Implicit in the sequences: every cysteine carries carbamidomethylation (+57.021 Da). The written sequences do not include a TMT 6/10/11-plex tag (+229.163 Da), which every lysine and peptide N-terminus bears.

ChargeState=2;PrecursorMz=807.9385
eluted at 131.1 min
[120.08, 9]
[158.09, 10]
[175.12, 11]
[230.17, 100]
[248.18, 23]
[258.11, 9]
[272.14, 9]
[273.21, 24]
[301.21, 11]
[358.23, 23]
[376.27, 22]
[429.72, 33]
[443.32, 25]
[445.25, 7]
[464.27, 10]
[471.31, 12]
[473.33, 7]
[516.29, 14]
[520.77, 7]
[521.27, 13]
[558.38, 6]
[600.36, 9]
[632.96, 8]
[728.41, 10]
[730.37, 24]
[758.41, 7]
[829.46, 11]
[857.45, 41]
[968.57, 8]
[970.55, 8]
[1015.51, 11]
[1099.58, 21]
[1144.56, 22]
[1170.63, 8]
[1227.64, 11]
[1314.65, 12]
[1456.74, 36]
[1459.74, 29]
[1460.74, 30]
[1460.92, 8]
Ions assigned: 175.12 = y1+ +R; 445.25 = y5+; 516.29 = y6+ +A; 758.41 = y8+ +LE; 1015.51 = y10+ +QE; 1144.56 = y11+ +E; 1314.65 = y13+ +GL; 301.21 = b1+ +A; 358.23 = b2+ +G; 471.31 = b3+ +L; 600.36 = b4+ +E; 728.41 = b5+ +Q; 857.45 = b6+ +E; 970.55 = b7+ +L; 1099.58 = b8+ +E; 1170.63 = b9+ +A; 1227.64 = b10+ +G; 158.09 = y1-NH3+; 272.14 = y3-NH3+; 273.21 = a1+; 443.32 = a3+; 829.46 = a6+; 258.11 = int. EQ; 230.17 = cleaved tag
Proposed peptides: {"AGLEQELEAGVGGR": "99%"}
PTMs: only the fixed ones | Elemental formula: C65[13C]4H116N19[15N]O24 | Monoisotopic mass: 1613.8576 Da | Explained intensity: 61% | Backbone bonds with an ion: 11 of 13 | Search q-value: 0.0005 | Protein match: Protein arginine N-methyltransferase 6 (PRMT6, Q96LA8) | Residues: 261-274 | Species: Homo sapiens | Residues whose order the peaks leave open: V11-G13

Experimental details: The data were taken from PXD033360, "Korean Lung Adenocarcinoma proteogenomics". The specimen is from Homo sapiens. Recorded for this sample: material: lung tissue; clinical group: never-smoker lung adenocarcinoma without EGFR or ALK alteration; extract: tryptic peptides, high-pH reversed-phase fraction, global proteome; fraction: 12. The protein sample was treated with trypsin for digestion. Acquisition: HCD on Q Exactive.